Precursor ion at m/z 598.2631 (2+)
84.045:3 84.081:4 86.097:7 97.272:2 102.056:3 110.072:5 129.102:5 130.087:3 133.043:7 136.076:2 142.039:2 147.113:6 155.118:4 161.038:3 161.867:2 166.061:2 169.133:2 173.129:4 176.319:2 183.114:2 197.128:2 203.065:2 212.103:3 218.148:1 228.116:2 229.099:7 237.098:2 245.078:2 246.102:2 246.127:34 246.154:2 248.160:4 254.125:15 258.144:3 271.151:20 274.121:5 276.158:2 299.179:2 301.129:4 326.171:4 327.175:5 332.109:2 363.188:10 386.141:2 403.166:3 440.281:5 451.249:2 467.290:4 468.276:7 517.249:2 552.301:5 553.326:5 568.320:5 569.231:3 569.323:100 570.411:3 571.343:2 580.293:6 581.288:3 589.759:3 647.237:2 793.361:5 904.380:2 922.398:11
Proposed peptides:
1. C[Carbamidomethyl]LESDEVSEK (confident, 99%)
Formula: C47H78N12O22S
Precursor error: +3.5 ppm
Backbone bonds with an ion: 5 of 9
Observed mass: 1194.512 Da
Stretches of unproven order: C1-L2, S4-V7
Peak identities:
147.113 → y_1 +K
276.158 → y_2 +E
363.188 → y_3 +S
793.361 → y_7
922.398 → y_8 +E
274.121 → b_2 +C[Carbamidomethyl]L
403.166 → b_3 +E
129.102 → y_1-H2O
130.087 → y_1-NH3
258.144 → y_2-H2O
904.380 → y_8-H2O
133.043 → a_1
246.127 → a_2
589.759 → precursor-NH3 2+
332.109 → internal ESD
84.045 → immonium E-H2O
84.081 → immonium K-NH3
86.097 → immonium L/I
102.056 → immonium E

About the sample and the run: The peptides result from digestion with trypsin. Fragmentation used: HCD.